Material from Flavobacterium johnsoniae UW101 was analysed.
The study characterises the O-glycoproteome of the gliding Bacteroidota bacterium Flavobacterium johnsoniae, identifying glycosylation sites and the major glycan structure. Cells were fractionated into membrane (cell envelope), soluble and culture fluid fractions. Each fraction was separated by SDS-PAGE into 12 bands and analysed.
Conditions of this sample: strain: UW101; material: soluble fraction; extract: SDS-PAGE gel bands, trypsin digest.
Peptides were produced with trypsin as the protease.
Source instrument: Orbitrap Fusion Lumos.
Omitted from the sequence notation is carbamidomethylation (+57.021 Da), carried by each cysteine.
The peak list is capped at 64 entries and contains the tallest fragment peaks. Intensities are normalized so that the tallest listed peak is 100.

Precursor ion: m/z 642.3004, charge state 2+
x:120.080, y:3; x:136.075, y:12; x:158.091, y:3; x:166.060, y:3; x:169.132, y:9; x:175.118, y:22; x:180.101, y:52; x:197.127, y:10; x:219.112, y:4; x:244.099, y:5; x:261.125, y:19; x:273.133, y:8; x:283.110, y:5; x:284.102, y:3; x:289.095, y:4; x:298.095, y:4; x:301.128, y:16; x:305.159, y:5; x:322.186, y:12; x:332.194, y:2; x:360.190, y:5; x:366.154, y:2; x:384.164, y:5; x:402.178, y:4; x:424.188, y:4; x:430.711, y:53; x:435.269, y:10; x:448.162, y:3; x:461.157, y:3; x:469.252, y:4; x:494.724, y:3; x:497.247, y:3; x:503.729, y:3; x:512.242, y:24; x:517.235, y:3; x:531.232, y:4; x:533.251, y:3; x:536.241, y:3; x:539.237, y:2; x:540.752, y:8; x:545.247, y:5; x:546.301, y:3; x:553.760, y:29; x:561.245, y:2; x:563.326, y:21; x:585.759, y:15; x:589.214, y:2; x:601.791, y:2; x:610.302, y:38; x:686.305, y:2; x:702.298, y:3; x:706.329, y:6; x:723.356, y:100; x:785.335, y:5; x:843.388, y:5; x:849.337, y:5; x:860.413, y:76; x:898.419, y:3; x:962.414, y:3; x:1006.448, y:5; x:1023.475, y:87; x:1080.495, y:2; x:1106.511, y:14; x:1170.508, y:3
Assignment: IM[Oxidation]YHCQLFR (prob. 0.99)
Modified residues: oxidation on M2; Monoisotopic mass: 1282.5951 Da; Matched intensity: 84%; Bonds covered: 8 of 8; Organism: Flavobacterium johnsoniae; Residues whose order the peaks leave open: none
Peak annotations:
mz,ion
175.118,y1
322.186,y2
435.269,y3
563.326,y4
723.356,y5
860.413,y6
430.711,y6++
1023.475,y7
512.242,y7++
1170.508,y8
585.759,y8++
261.125,b2
424.188,b3
561.245,b4
849.337,b6
962.414,b7
158.091,y1-NH3
305.159,y2-NH3
546.301,y4-NH3
706.329,y5-NH3
843.388,y6-NH3
1006.448,y7-NH3
503.729,y7-NH3++
1106.511,y8-CH4SO
553.760,y8-CH4SO++
197.127,b2-CH4SO
360.190,b3-CH4SO
497.247,b4-CH4SO
785.335,b6-CH4SO
898.419,b7-CH4SO
533.251,a4
610.302,parent-CH4SO++
273.133,internal YH-CO
289.095,internal CQ
298.095,internal HC
301.128,internal YH
402.178,internal CQL
448.162,internal M[Oxidation]YH
461.157,internal YHC
539.237,internal HCQL
589.214,internal YHCQ
120.080,imm. F
136.075,imm. Y